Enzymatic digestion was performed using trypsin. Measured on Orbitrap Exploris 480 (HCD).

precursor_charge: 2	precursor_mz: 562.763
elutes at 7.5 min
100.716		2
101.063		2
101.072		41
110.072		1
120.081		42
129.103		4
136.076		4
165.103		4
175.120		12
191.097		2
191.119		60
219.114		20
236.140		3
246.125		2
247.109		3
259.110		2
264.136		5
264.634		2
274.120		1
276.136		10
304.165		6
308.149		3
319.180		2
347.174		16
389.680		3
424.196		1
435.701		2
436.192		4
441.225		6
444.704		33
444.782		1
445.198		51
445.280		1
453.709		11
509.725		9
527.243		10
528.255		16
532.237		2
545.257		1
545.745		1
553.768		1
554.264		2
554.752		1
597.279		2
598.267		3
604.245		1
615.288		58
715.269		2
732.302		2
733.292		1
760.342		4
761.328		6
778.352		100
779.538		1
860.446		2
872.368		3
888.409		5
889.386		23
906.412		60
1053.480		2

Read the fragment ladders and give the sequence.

A precursor at m/z 562.763 with charge 2+ means a neutral mass of 1123.511 Da.

With water plus a proton (19.018) as the starting point, the y ladder from the C-terminus reads:
y1 175.120: +156.102 = R
y2 304.165: +129.045 = E
y3 441.225: +137.060 = H
y4 528.255: +87.030 = S
y5 615.288: +87.033 = S
y6 778.352: +163.064 = Y
y7 906.412: +128.060 = Q
y8 1053.480: +147.068 = F
Mass difference, last y ion to MH+: 71.04 = A

b series read N-terminus first; origin at a proton (1.007):
b2 219.114: +218.107 = a gap (could be A + F, in either order)
b3 347.174: +128.060 = Q

Answer: the peptide is AFQYSSHER, with calculated mass 1123.505 Da.

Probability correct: 99%
Explained peaks: 175.120 [y1]; 304.165 [y2]; 441.225 [y3]; 528.255 [y4]; 264.634 [y4++]; 615.288 [y5]; 308.149 [y5++]; 778.352 [y6]; 389.680 [y6++]; 906.412 [y7]; 453.709 [y7++]; 1053.480 [y8]; 527.243 [y8++]; 219.114 [b2]; 347.174 [b3]; 424.196 [y3-NH3]; 597.279 [y5-H2O]; 598.267 [y5-NH3]; 760.342 [y6-H2O]; 761.328 [y6-NH3]; 888.409 [y7-H2O]; 889.386 [y7-NH3]; 444.704 [y7-H2O++]; 445.198 [y7-NH3++]; 191.119 [a2]; 319.180 [a3]; 276.136 [internal FQ]; 101.072 [imm Q]; 110.072 [imm H]; 120.081 [imm F]; 136.076 [imm Y]